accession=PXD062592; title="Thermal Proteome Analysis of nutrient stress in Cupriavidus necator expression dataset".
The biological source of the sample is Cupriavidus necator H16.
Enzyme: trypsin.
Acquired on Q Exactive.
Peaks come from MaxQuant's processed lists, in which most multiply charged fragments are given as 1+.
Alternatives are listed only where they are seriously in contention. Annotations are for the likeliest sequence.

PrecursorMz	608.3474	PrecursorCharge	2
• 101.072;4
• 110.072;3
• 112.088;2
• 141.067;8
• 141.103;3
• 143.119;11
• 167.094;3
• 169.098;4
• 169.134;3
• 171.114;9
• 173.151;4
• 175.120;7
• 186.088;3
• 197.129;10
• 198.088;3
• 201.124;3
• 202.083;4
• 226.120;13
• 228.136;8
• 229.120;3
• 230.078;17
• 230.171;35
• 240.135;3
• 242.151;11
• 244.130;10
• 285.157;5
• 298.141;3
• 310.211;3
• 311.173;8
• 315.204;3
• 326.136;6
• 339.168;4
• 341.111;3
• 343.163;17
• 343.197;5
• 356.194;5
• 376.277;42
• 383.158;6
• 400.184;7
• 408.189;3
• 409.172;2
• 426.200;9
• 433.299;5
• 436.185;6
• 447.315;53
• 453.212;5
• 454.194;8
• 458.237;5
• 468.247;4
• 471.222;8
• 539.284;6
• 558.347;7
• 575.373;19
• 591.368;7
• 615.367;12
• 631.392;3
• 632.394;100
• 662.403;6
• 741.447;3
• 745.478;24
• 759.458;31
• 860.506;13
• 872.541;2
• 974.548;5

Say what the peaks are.
376.28: y1 +K[+229.1629], 447.32: y2 +A, 575.37: y3 +Q, 632.39: y4 +G, 745.48: y5 +L, 860.51: y6 +D, 974.55: y7 +N, 242.15: b3 +AGL, 356.19: b4 +N, 471.22: b5 +D, 558.35: y3-NH3, 615.37: y4-NH3, 339.17: b4-NH3, 453.21: b5-H2O, 454.19: b5-NH3, 101.07: a2, 143.12: internal GL-CO, 171.11: internal GL, 186.09: internal GQ, 201.12: internal DL-CO, 202.08: internal ND-CO, 228.14: internal LN, 229.12: internal DL, 230.08: internal ND, 285.16: internal GLN, 343.16: internal LND, 400.18: internal GLND, 230.17: whole tag

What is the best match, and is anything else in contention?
{"AGLNDLGQAK[+229.1629]": "99%"}

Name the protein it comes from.
Chaperonin GroEL (groEL, Q0KDR7), residues 312 to 321.